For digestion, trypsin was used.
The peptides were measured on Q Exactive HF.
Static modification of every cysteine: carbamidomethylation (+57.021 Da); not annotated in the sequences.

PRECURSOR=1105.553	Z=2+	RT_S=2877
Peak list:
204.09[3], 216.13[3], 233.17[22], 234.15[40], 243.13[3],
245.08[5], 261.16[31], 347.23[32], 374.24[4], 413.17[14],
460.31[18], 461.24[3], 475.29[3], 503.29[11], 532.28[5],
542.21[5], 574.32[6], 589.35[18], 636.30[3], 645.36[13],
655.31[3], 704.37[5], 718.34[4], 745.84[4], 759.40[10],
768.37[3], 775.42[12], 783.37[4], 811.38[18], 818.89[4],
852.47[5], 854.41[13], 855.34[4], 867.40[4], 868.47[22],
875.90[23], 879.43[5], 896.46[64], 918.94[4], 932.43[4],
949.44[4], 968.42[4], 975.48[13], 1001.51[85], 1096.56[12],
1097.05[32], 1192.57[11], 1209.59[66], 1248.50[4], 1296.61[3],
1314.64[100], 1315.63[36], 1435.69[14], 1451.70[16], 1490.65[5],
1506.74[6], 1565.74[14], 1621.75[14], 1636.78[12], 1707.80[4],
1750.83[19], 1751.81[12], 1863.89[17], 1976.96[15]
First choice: not identified
Measured neutral mass: 2209.091 Da